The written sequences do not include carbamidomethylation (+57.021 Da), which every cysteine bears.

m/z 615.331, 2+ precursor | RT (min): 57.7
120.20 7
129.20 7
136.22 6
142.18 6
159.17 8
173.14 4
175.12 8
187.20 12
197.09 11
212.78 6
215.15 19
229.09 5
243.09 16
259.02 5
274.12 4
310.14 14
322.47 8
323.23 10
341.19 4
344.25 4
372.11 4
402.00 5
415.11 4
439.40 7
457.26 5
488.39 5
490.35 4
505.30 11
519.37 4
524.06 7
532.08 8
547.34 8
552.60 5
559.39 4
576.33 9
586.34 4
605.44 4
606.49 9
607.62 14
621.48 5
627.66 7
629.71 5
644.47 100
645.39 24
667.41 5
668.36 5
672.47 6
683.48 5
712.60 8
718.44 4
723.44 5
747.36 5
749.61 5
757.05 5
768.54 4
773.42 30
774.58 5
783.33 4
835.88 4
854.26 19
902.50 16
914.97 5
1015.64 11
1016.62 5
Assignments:
ion	m/z
y1 +R	175.12
y4 +PAF	490.35
y5 +G	547.34
y6 +P	644.47
y7 +E	773.42
y8 +E	902.50
y9 +L	1015.64
b2 +LT	215.15
b4 +LE	457.26
b5 +E	586.34
b6 +P	683.48
b2-H2O	197.09
b3-H2O	310.14
b4-H2O	439.40
a2	187.20
precursor-H2O++	606.49
imm F	120.20
y6 M+1	645.39
y7 M+1	774.58
y9 M+1	1016.62
Proposed sequence: LTLEEPGPAFR
How sure: 99%
Bond coverage: 7 of 10
Measured neutral mass: 1228.647 Da
Order not fixed by the main ion series: L1-T2, P8-F10

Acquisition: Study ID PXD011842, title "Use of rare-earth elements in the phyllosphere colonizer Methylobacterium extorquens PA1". Species: Methylorubrum extorquens PA1. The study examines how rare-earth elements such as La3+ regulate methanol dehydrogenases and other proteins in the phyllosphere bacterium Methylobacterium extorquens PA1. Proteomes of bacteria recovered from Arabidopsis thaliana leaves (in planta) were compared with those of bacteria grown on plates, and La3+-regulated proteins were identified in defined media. Experimental condition: strain: PA1; material: bacterial cells. enzyme=trypsin. Acquired on Orbitrap Fusion with HCD. The fragment scans are low resolution (about ±0.5 m/z).